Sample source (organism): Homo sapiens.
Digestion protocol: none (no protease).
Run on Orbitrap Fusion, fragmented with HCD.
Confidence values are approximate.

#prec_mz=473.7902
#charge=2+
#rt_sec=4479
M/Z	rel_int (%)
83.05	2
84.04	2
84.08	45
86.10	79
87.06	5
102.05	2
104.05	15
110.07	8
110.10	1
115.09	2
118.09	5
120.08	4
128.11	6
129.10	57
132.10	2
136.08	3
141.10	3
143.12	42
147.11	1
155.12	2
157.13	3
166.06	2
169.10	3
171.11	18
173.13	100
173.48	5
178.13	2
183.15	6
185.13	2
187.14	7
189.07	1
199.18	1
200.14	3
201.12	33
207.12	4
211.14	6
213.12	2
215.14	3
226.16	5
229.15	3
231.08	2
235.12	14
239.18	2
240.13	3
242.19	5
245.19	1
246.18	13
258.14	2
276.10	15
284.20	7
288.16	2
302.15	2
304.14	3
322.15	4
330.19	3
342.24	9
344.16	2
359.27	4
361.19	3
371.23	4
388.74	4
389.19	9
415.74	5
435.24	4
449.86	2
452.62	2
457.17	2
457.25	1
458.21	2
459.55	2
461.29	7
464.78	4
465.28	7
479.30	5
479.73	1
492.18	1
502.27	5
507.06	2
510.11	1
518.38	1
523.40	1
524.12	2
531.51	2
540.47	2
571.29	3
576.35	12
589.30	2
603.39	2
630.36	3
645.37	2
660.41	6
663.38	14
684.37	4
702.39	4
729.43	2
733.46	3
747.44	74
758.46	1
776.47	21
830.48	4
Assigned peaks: {"immonium L/I": 86.10, "immonium H": 110.07, "y1": 132.10, "a2": 143.12, "b2": 171.11, "y2": 245.19, "b3": 284.20, "int(SPH-H2O)": 304.14, "int(SPH)": 322.15, "y3": 342.24, "b4": 371.23, "y7++": 388.74, "int(LSPH)": 435.24, "y4-H2O": 461.29, "parent-H2O++": 464.78, "y4": 479.30, "y5": 576.35, "y6-H2O": 645.37, "y6": 663.38, "y7-H2O": 758.46, "y7": 776.47}
Hits:
  GLLSPHPLL, confident
Mods: none
Chemical formula: C45H75N11O11
Calculated monoisotopic mass: 945.5648 Da
Share of listed intensity explained: 31%
Bonds covered: 7 of 8
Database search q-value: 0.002
Organism: Homo sapiens
Precursor neutral mass: 945.566 Da
Order not shown by the fragments: G1-L2
Further peaks fit a co-eluting peptide: SISGMLLKV [z=2] - y1 118.09, b2 201.12, y2 246.18, b3 288.16, y3 359.27, b6 589.30, y5 603.39, y6 660.41, b7 702.39, y7 747.44, b8 830.48